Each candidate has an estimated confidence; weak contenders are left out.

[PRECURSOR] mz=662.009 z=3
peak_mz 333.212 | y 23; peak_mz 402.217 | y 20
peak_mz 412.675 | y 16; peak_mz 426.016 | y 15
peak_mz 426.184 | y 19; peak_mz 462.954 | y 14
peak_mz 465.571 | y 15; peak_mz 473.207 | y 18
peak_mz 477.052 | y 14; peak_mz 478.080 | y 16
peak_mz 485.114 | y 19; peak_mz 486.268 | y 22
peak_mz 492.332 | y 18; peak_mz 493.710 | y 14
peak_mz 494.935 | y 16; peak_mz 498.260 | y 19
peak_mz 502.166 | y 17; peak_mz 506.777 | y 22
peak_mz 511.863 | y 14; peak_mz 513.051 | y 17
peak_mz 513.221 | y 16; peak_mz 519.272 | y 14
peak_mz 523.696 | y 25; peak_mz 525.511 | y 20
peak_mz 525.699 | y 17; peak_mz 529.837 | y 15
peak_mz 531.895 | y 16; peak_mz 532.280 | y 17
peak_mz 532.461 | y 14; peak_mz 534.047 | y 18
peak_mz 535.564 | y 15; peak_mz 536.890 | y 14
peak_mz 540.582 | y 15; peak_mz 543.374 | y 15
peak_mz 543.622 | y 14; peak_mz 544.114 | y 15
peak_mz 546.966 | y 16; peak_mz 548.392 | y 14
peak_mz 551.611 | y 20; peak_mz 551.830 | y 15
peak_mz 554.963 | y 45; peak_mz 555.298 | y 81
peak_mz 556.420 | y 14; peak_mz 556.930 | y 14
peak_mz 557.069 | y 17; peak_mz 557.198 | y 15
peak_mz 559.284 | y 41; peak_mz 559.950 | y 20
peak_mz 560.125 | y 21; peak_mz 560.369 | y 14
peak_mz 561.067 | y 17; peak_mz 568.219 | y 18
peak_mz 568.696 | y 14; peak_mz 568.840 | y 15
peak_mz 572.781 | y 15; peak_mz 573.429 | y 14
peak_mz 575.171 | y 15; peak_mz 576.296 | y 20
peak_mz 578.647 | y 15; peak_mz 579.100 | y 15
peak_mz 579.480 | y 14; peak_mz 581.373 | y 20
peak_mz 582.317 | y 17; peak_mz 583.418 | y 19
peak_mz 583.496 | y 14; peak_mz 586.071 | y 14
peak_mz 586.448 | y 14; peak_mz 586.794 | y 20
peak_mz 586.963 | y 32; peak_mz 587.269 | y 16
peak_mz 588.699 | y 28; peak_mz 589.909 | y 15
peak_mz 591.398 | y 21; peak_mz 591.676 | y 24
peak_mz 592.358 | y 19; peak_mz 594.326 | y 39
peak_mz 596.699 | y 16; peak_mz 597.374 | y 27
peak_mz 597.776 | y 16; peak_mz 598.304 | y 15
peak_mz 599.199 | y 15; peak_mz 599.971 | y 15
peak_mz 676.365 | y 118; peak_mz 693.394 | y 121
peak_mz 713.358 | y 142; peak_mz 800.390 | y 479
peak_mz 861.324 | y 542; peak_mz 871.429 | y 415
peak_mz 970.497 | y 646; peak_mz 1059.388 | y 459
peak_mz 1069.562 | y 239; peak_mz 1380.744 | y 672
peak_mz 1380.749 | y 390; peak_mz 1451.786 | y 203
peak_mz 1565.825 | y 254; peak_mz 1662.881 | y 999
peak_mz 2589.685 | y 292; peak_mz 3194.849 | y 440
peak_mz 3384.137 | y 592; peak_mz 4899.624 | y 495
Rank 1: SSFPNAPTLVVASHQDSVK (0.99)
Mods: none; Monoisotopic mass: 1983.0062 Da; Bonds covered: 11 of 18; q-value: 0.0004; Protein: N-carbamoyl-L-amino acid hydrolase (CD630_20270, Q187Z4); Taxon: Clostridioides difficile; Order not shown by the fragments: S1-F3, P7-L9, Q15-D16, S17-K19
Peaks accounted for: 333.212 y3+, 554.963 y16+++, 555.298 y16+++ isotope, 576.296 y5+, 594.326 internal PNAPTL, 713.358 y6+, 800.390 y7+, 871.429 y8+, 970.497 y9+, 1069.562 y10+, 1380.749 y13+, 1451.786 y14+, 1565.825 y15+, 1662.881 y16+

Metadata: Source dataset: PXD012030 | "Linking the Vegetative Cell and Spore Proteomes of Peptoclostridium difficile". The sample was prepared from Clostridioides difficile 630. The sample: strain: 630; method: 15N metabolic labelling; ZIC-HILIC fractionation; nanoLC FT-ICR MS/MS. Protease used: trypsin.